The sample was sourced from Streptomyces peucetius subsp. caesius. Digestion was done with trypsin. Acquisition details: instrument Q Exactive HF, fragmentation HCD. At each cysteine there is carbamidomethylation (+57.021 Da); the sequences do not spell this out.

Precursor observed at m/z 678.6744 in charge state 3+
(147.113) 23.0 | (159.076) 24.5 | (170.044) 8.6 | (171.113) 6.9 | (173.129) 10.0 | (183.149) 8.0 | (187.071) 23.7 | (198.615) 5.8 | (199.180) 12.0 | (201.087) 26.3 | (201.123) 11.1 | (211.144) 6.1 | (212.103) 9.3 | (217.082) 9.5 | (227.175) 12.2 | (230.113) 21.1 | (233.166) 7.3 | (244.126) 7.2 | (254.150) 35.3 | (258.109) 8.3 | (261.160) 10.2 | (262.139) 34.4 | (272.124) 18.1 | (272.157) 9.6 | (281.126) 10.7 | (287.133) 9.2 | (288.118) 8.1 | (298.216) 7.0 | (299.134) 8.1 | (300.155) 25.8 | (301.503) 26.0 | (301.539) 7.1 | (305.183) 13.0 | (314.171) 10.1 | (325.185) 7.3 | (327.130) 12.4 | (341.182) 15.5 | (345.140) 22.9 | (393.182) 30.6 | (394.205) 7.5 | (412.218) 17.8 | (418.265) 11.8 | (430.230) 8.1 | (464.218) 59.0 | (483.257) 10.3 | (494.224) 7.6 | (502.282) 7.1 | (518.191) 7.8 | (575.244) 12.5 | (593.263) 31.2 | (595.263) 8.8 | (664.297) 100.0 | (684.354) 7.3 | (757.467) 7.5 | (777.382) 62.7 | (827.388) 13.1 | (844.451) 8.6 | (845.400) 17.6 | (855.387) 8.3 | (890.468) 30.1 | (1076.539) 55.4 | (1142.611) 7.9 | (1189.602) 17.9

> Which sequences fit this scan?
1. ASISAADTQIGELIAEAMDK (0.99)

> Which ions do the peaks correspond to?
147.113 = y1; 159.076 = b2; 171.113 = internal-IG; 173.129 = internal-SI-28; 187.071 = internal-AD; 199.180 = internal-LI-28; 201.087 = internal-AE; 201.123 = internal-SI; 212.103 = internal-TQ-18; 217.082 = internal-DT; 227.175 = internal-LI; 230.113 = internal-TQ; 244.126 = y2-18; 254.150 = b3-18; 258.109 = internal-AAD; 262.139 = y2; 272.124 = internal-AEA; 272.157 = b3; 288.118 = internal-ADT; 300.155 = internal-IGE; 314.171 = internal-IAE; 327.130 = internal-DTQ-18; 341.182 = b4-18; 345.140 = internal-DTQ; 393.182 = y3; 412.218 = b5-18; 430.230 = b5; 464.218 = y4; 483.257 = b6-18; 575.244 = y5-18; 593.263 = y5; 664.297 = y6; 777.382 = y7; 827.388 = b9-18; 845.400 = b9; 890.468 = y8; 1076.539 = y10; 1189.602 = y11

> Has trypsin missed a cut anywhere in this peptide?
No site was missed.